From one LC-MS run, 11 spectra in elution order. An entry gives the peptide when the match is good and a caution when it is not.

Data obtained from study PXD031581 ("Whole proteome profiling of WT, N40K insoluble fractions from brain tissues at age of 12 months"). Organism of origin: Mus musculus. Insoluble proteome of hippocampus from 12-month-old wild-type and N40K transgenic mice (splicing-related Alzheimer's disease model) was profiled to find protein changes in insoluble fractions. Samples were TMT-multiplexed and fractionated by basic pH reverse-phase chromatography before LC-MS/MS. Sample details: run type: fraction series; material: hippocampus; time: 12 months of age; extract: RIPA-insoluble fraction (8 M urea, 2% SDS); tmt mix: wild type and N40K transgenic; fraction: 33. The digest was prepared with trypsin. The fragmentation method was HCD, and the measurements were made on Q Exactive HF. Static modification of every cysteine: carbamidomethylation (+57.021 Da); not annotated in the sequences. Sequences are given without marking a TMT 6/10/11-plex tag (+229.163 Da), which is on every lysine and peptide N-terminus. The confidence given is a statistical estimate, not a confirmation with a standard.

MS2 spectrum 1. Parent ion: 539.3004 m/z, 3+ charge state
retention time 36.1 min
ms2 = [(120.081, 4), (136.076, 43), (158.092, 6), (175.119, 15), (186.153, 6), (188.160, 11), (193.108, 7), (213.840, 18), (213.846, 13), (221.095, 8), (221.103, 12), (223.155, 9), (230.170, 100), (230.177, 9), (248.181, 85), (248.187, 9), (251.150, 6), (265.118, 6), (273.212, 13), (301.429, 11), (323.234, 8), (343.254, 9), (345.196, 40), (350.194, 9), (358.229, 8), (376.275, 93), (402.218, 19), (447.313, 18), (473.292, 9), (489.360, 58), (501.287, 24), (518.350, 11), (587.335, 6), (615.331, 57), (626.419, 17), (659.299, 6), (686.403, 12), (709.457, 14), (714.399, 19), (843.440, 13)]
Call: DGVNVEM(ox)HLK
Estimated probability: 99%
Modified residues: oxidation on M7
Protein's organism: Mus musculus
Explained peaks:
  223.155 internal HL-CO
  230.170 tag ion
  251.150 internal HL
  345.196 b1
  376.275 y1
  402.218 b2
  473.292 a3
  489.360 y2
  501.287 b3
  587.335 a4
  615.331 b4
  626.419 y3
  686.403 a5
  709.457 y4-CH4SO
  714.399 b5
  843.440 b6

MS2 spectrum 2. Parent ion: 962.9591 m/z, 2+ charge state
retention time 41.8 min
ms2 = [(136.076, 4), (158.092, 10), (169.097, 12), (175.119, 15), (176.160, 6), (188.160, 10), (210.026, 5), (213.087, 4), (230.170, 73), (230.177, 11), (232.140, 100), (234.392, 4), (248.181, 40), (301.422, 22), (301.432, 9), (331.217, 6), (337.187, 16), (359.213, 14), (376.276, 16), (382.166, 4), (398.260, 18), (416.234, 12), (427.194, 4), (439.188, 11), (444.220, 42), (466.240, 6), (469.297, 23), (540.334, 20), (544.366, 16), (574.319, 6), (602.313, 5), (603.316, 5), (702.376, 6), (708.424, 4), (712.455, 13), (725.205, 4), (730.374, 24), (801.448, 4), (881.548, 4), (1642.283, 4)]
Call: EGWQVYSSAQDPDGR with an M+1 precursor
Estimated probability: 99%
Modified residues: only the fixed ones
Protein's organism: Mus musculus
Explained peaks:
  136.076 imm Y
  158.092 y1-NH3
  175.119 y1
  230.170 tag ion
  232.140 y2
  331.217 a1
  359.213 b1
  416.234 b2
  427.194 y4-NH3
  444.220 y4
  574.319 a3
  602.313 b3
  603.316 b3 M+1
  702.376 a4
  730.374 b4

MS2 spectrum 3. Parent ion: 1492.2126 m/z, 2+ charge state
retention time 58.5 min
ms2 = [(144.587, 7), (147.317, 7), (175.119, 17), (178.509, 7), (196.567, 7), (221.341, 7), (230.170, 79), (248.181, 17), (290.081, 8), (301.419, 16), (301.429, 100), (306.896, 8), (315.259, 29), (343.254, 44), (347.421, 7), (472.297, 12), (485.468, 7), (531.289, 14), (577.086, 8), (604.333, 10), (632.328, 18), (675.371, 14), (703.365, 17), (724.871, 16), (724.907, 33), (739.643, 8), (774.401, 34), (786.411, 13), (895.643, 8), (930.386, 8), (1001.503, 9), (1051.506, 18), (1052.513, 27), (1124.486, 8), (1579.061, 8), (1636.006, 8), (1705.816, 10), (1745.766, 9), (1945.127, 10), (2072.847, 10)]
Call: IECAAYNPEPYLSN(deam)ESQPASPSTAR with an M+1 precursor
Estimated probability: 55%
Close rivals: IECAAYNPEPYLSNESQPASPSTAR with an M+2 precursor 35%
Protein's organism: Mus musculus
Explained peaks for the first candidate:
  175.119 y1
  230.170 tag ion
  315.259 a1
  343.254 b1
  472.297 b2
  531.289 y5
  604.333 a3
  632.328 b3
  675.371 a4
  703.365 b4
  774.401 b5
  786.411 y8
  1001.503 y10
  1051.506 b7
  1052.513 b7 M+1
  1705.816 y16

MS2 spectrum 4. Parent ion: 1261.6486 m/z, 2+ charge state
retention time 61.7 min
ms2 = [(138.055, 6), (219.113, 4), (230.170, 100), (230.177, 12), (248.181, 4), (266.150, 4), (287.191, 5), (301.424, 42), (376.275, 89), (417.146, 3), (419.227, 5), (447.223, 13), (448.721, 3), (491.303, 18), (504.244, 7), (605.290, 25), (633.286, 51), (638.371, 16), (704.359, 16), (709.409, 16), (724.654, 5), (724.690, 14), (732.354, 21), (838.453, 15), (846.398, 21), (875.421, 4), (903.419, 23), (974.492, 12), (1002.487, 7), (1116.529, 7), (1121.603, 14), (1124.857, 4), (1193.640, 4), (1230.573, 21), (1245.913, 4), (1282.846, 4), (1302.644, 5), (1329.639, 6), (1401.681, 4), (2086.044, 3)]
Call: GCGEVNGVNGGVAPSVEAFDK with an M+1 precursor
Estimated probability: 99%
Modified residues: only the fixed ones
Protein's organism: Mus musculus
Explained peaks:
  219.113 internal AF
  230.170 tag ion
  287.191 b1
  376.275 y1
  419.227 a2
  447.223 b2
  491.303 y2
  504.244 b3
  605.290 a4
  633.286 b4
  638.371 y3
  704.359 a5
  709.409 y4
  732.354 b5
  838.453 y5
  846.398 b6
  875.421 a7
  903.419 b7
  974.492 a8
  1002.487 b8
  1116.529 b9
  1121.603 y8
  1230.573 b11
  1329.639 b12

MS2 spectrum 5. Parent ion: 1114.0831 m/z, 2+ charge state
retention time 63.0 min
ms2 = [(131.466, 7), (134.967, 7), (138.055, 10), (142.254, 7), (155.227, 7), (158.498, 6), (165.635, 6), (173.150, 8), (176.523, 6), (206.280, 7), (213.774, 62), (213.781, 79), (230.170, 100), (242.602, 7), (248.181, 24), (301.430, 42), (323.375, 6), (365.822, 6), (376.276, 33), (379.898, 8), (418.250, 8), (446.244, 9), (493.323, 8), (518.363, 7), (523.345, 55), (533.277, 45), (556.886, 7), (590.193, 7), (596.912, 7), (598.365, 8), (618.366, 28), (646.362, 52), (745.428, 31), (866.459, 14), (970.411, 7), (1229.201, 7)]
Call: SESLVLATDTN(deam)NNDFK
Estimated probability: 75%
Close rivals: SESLVLATDTNNNDFK with an M+1 precursor 10%
Protein's organism: Mus musculus
Explained peaks for the first candidate:
  230.170 tag ion
  376.276 y1
  418.250 a2
  446.244 b2
  523.345 y2
  533.277 b3
  618.366 a4
  646.362 b4
  745.428 b5
  866.459 y5

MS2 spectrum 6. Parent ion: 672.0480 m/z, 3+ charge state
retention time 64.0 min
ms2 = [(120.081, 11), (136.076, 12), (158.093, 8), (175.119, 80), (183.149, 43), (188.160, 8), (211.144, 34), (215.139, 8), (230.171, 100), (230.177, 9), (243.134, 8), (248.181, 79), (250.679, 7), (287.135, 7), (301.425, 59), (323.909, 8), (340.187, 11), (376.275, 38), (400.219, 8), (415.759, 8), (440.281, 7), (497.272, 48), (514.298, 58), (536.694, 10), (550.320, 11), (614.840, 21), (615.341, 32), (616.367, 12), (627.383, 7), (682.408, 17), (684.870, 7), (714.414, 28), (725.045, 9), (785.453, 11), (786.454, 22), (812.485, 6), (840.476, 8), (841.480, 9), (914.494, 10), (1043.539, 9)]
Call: ARLEGTLEEASLPLER with an M+1 precursor
Estimated probability: 90%
Modified residues: only the fixed ones
Protein's organism: Mus musculus
Explained peaks:
  158.093 y1-NH3
  175.119 y1
  230.171 tag ion
  287.135 y2-NH3
  340.187 internal PLE
  400.219 y3-NH3
  440.281 b2-NH3
  497.272 y4-NH3
  514.298 y4
  550.320 b8²⁺
  614.840 b9²⁺
  615.341 b9²⁺ M+1
  627.383 y5
  682.408 b4-NH3
  684.870 b11-H2O²⁺
  714.414 y6
  785.453 y7
  786.454 y7 M+1
  840.476 b6-NH3
  841.480 b6-NH3 M+1
  914.494 y8
  1043.539 y9

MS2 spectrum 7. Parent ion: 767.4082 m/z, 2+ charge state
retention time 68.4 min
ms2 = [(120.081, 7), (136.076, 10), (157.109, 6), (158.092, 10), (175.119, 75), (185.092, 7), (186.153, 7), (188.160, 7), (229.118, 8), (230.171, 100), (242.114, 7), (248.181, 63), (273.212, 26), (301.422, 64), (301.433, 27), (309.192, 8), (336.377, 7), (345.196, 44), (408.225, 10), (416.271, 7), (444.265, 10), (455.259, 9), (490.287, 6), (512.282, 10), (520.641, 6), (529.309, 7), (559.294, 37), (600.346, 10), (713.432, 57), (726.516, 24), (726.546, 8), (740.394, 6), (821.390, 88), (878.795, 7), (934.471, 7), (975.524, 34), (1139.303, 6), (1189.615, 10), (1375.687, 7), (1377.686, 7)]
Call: DVDFDIAGPSIR
Estimated probability: 99%
Modified residues: only the fixed ones
Protein's organism: Mus musculus
Explained peaks:
  120.081 imm F
  157.109 y1-H2O
  158.092 y1-NH3
  175.119 y1
  185.092 internal PS
  229.118 internal DI
  230.171 tag ion
  242.114 internal GPS
  345.196 b1
  416.271 a2
  444.265 b2
  455.259 y4-NH3
  512.282 y5-NH3
  529.309 y5
  559.294 b3
  600.346 y6
  713.432 y7
  821.390 b5
  934.471 b6
  975.524 y9
  1189.615 y11

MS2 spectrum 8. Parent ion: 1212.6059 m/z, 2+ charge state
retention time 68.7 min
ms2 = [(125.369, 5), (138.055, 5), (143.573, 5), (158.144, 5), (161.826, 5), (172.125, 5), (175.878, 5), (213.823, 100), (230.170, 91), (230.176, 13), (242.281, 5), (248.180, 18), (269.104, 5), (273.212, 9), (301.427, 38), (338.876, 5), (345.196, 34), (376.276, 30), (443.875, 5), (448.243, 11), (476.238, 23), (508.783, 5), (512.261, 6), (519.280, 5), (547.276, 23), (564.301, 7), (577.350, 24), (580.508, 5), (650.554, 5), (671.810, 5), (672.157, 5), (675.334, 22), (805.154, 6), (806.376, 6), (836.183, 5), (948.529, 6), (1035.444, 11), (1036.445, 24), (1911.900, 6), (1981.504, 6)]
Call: DMAQMNDLQAQIEESNK with an M+1 precursor
Estimated probability: 98%
Modified residues: only the fixed ones
Protein's organism: Mus musculus
Explained peaks:
  230.170 tag ion
  345.196 b1
  376.276 y1
  448.243 a2
  476.238 b2
  519.280 a3
  547.276 b3
  577.350 y3
  675.334 b4
  806.376 b5
  948.529 y6
  1035.444 b7
  1036.445 b7 M+1

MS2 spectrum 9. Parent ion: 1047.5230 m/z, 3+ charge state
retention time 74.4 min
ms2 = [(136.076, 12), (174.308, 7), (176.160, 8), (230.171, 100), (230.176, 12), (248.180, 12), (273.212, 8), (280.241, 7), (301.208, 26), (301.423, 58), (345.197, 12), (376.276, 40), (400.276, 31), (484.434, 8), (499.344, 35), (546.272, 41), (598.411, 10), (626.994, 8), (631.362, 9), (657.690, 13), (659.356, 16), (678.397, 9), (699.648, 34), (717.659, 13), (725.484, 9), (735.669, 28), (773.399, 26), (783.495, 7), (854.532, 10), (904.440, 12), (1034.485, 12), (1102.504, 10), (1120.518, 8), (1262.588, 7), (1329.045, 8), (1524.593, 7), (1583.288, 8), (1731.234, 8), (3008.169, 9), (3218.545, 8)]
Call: DSNINMESVFDYSDSTQDEKK with an M+1 precursor
Estimated probability: 90%
Modified residues: only the fixed ones
Protein's organism: Mus musculus
Explained peaks:
  136.076 imm Y
  230.171 tag ion
  345.197 b1
  376.276 y1
  546.272 b3
  631.362 a4
  659.356 b4
  773.399 b5
  904.440 b6
  1102.504 b8-H2O
  1120.518 b8

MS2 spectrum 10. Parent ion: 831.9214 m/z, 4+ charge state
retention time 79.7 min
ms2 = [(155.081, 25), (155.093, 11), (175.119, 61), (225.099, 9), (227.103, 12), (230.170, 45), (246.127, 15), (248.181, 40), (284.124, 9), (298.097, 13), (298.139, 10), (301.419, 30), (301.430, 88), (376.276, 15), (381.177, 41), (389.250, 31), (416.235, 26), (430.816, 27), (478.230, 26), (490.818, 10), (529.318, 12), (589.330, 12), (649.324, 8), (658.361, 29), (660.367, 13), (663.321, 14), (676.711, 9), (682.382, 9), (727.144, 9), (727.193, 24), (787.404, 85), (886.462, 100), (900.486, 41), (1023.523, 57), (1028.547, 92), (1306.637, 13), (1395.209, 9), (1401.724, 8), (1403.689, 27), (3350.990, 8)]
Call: GEIEELQHCLLQSGPPPADHPEAAETLR with an M+1 precursor
Estimated probability: 98%
Modified residues: only the fixed ones
Explained peaks:
  155.081 internal GP
  175.119 y1
  227.103 internal PE
  230.170 tag ion
  284.124 internal PAD
  298.097 internal HC
  298.139 internal PEA
  381.177 internal PPAD
  389.250 y3
  416.235 b2
  478.230 internal PPPAD
  529.318 b3
  589.330 y5
  658.361 b4
  660.367 y6
  663.321 b9²⁺
  787.404 b5
  886.462 y8
  900.486 b6
  1023.523 y9
  1028.547 b7
  1306.637 y12
  1403.689 y13

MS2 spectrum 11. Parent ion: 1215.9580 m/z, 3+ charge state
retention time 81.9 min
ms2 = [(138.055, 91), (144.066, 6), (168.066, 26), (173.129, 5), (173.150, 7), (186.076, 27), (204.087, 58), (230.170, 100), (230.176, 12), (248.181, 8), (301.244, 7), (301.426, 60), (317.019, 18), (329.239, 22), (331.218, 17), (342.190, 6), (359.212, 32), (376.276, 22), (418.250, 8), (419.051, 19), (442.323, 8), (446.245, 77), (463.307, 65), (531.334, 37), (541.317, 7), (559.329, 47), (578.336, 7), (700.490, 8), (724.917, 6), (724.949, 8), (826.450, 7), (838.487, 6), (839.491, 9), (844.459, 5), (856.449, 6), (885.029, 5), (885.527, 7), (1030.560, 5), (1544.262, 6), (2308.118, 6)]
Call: ESLPSTVSANSLYEPEGERQESSVFLDSK with an M+2 precursor
Estimated probability: 85%
Modified residues: only the fixed ones
Protein's organism: Mus musculus
Explained peaks:
  230.170 tag ion
  331.218 a1
  359.212 b1
  376.276 y1
  418.250 a2
  446.245 b2
  463.307 y2
  531.334 a3
  541.317 b3-H2O
  559.329 b3
  578.336 y3
  826.450 b6-H2O
  838.487 y5
  839.491 y5 M+1
  844.459 b6
  1030.560 b8